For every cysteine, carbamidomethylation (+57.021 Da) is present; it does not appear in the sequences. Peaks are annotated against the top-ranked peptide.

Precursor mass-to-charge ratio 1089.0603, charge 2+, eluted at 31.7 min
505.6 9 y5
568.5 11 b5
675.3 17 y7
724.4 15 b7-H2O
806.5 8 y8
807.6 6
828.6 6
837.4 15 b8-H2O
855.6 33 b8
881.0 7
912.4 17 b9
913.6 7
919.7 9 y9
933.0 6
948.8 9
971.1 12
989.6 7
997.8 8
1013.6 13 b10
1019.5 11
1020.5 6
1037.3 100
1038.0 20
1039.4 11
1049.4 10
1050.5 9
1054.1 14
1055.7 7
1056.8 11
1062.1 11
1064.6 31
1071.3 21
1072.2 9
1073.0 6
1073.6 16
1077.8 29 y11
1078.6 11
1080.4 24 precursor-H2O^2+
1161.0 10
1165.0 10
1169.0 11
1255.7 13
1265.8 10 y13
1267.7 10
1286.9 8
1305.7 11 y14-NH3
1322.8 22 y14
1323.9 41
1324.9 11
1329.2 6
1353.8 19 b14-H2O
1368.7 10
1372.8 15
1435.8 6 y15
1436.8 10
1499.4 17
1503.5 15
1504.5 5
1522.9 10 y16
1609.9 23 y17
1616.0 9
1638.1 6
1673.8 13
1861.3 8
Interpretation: VTHMVSSLGTSGTIMGIGMGLK [0.99]
Modifications: none; Molecular formula: C92H161N25O29S3; Calculated monoisotopic mass: 2176.1054 Da; Precursor mass error: +0.3 ppm; Share of listed intensity explained: 34%; Measured neutral mass: 2176.106 Da; Order taken from the database: V1-V5, G12-T13, G16-I17, G18-K22

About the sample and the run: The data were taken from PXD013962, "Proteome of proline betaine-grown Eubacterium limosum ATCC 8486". The sample was prepared from Eubacterium limosum. Sample conditions: strain: ATCC 8486; material: cells; medium: defined medium with 50 mM proline betaine; treatment: growth substrate proline betaine. Digestion of the proteins employed trypsin. Data were collected on Orbitrap Fusion. Low-resolution MS/MS; allow 0.5 m/z on fragment masses.